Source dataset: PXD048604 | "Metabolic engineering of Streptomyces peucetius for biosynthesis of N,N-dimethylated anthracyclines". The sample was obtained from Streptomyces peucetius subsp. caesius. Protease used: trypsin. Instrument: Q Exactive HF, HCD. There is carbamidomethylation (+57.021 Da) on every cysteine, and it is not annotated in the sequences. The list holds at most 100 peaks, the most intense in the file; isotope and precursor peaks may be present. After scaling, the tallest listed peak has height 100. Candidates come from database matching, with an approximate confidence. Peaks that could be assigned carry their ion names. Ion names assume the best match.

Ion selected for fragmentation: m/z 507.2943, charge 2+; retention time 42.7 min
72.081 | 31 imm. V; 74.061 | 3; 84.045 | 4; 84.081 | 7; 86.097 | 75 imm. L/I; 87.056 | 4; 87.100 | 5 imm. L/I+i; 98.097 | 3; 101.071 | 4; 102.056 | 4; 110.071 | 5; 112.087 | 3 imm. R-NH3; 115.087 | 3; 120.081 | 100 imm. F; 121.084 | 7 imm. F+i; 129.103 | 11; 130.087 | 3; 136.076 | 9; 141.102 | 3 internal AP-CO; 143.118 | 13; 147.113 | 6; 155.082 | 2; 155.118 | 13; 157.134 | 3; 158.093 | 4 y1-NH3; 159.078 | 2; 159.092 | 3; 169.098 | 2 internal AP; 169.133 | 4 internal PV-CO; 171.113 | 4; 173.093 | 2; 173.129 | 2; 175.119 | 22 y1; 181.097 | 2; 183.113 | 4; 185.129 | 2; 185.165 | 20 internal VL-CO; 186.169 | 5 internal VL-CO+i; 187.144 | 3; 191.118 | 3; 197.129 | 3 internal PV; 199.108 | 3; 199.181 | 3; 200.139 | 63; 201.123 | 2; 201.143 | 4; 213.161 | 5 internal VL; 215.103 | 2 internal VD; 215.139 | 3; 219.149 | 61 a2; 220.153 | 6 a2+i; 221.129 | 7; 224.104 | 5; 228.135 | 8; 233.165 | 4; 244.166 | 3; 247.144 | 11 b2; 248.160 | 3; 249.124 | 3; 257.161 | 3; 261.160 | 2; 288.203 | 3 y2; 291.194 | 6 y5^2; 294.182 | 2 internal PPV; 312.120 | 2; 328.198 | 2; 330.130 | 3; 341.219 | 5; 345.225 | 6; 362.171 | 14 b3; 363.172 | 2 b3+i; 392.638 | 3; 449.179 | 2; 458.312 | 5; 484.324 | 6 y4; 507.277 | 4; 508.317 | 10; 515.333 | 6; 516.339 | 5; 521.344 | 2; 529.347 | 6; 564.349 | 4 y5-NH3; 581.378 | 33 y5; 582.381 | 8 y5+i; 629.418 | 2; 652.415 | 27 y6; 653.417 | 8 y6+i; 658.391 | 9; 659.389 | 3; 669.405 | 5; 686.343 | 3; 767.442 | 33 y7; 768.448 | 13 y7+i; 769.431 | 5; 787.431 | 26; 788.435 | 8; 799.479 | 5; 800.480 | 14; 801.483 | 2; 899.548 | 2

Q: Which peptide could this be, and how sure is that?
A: FVDAPPVLR
Conf.: 99%
Runners-up: none found

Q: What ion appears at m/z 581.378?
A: The ion observed at m/z 581.378 is y5. It represents the last 5 residues (PPVLR), charge 1+.